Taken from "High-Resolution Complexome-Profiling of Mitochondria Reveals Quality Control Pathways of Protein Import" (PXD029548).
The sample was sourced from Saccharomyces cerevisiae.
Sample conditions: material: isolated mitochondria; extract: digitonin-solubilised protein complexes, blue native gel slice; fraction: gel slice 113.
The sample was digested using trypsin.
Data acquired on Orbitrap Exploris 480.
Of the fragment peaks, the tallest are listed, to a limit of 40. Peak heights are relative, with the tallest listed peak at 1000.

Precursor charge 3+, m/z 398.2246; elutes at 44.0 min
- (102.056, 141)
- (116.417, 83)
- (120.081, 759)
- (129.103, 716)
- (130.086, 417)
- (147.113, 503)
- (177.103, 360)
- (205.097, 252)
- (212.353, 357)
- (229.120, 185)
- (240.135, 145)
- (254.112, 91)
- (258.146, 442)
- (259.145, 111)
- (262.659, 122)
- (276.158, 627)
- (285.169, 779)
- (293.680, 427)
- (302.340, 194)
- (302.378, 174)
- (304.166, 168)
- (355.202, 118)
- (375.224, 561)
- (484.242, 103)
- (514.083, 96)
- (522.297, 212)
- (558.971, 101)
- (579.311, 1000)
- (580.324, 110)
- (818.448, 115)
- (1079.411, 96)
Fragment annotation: [(102.056, "imm. E"), (120.081, "imm. F"), (129.103, "b2(2+)"), (130.086, "y1-NH3"), (147.113, "y1"), (177.103, "int GF-CO"), (205.097, "int GF"), (229.120, "int VE"), (258.146, "y2-H2O"), (276.158, "y2"), (304.166, "int GFV"), (355.202, "b3-NH3"), (375.224, "y3"), (484.242, "b4-NH3"), (522.297, "y4"), (579.311, "y5"), (818.448, "b7")]
Top candidate: KKDELGFVEK
Posterior probability: 99%
Not ruled out: none
Explained intensity: 70% | Cleavages seen: 6 of 9 | Source protein: Methyltransferase OMS1, mitochondrial (OMS1, Q06668) | Location: 428-437 | Species: Saccharomyces cerevisiae | Neutral mass: 1191.652 Da | Order taken from the database: D3-L5